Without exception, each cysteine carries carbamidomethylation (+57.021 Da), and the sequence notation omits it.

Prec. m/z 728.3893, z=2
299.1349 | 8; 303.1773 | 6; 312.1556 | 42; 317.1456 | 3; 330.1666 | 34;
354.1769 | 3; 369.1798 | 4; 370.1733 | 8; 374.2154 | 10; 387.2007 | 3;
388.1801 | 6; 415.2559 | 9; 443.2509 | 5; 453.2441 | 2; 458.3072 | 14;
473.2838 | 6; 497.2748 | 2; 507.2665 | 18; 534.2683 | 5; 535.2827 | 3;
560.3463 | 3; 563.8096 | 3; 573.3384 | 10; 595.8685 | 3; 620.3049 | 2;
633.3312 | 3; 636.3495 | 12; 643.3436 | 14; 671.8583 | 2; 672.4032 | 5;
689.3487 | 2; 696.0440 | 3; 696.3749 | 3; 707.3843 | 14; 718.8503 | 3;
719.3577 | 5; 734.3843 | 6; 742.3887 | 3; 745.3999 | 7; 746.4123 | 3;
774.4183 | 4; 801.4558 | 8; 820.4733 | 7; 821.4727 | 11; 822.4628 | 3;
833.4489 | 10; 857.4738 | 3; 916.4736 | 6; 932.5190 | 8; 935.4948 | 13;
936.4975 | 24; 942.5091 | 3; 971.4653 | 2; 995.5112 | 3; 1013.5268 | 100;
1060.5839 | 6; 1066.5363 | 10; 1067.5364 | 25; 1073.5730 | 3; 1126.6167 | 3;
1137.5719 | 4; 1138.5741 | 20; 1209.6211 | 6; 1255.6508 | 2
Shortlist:
- LSEIPDEVN(+0.98)GLLR: 0.99
Modified residues: deamidation on N9
Theoretical neutral mass: 1454.7617 Da
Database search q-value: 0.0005
Residues whose order the peaks leave open: G10-R13
Marked peaks: 1013.5268 = y9 | 312.1556 = b3-H2O | 330.1666 = b3 | 507.2665 = y9++ | 458.3072 = y4 | 573.3384 = y5 | 415.2559 = a4 | 801.4558 = y7 | 916.4736 = y8 | 672.4032 = y6 | 443.2509 = b4 | 1126.6167 = y10 | 563.8096 = y10++ | 995.5112 = y9-H2O | 1255.6508 = y11 | 671.8583 = y12++

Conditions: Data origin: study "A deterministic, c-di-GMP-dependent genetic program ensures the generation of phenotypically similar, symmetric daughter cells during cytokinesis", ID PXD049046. Derived from Myxococcus xanthus. Sample conditions: material: cells; treatment: biotin 100 µM and cephalexin 35 µg/ml; time: 4 h; medium: 1% CTT liquid medium; extract: streptavidin enrichment of biotinylated proteins, on-bead tryptic digest. The protease here was trypsin. The fragmentation method was HCD, and the measurements were made on Orbitrap Exploris 480.